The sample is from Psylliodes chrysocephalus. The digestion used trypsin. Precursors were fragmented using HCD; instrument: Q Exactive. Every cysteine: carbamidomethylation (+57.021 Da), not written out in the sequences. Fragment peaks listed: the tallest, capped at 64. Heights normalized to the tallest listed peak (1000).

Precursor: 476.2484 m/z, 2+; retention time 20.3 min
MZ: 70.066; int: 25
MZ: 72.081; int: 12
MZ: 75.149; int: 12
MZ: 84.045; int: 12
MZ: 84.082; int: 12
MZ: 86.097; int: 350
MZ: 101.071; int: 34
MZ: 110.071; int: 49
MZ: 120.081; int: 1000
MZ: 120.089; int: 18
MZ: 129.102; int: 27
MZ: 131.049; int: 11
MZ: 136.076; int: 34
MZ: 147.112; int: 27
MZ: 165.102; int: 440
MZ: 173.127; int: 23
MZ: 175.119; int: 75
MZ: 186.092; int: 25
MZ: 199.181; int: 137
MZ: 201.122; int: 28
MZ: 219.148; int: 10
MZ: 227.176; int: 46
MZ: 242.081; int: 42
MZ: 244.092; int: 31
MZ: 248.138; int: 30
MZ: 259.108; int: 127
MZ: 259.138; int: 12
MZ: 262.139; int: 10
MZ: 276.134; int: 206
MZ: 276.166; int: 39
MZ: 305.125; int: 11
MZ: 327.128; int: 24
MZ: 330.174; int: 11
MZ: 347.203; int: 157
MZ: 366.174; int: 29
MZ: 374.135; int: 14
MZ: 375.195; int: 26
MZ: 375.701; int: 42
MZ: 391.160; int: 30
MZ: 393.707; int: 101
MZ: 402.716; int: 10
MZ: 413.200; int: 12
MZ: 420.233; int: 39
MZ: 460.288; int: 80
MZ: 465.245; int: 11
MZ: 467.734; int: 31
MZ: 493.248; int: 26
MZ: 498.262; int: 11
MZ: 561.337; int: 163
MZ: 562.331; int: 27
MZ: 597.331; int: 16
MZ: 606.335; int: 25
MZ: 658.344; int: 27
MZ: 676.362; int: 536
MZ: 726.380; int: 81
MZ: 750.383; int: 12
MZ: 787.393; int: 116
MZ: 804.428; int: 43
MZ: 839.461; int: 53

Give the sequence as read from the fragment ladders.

Given a precursor m/z of 476.2484 and a charge of 2+, the neutral mass equals 950.482 Da.

Reading the y ions from the C-terminus, with water plus a proton (19.018) as the start:
y1 175.119: +156.101 = R
y2 276.166: +101.047 = T
y3 347.203: +71.037 = A
y4 460.288: +113.085 = L/I
y5 561.337: +101.049 = T
y6 676.362: +115.025 = D
y7 804.428: +128.066 = Q
The gap from the last y ion to the whole peptide (MH+) is 147.06, which corresponds to F

With a proton (1.007) as the starting point, the b ladder from the N-terminus reads:
b2 276.134: +275.127 = a gap, perhaps F + Q, or K + M(+15.99)
b3 391.160: +115.026 = D

Match = FQDTIATR, mass (calc.) = 950.482 Da. These steps cannot tell L from I.

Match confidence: 99%
Fragment matches: 120.081 -> F immonium, 676.362 -> y6, 86.097 -> L/I immonium, 276.134 -> b2, 561.337 -> y5, 347.203 -> y3, 259.108 -> b2-NH3, 787.393 -> y7-NH3, 393.707 -> y7-H2O^2, 460.288 -> y4, 175.119 -> y1, 804.428 -> y7, 276.166 -> y2, 101.071 -> Q immonium, 467.734 -> precursor-NH3^2, 244.092 -> int(QD), 248.138 -> a2, 391.160 -> b3, 658.344 -> y6-H2O, 374.135 -> b3-NH3, 84.045 -> Q-NH3 immonium, 259.138 -> y2-NH3, 330.174 -> y3-NH3, 402.716 -> y7^2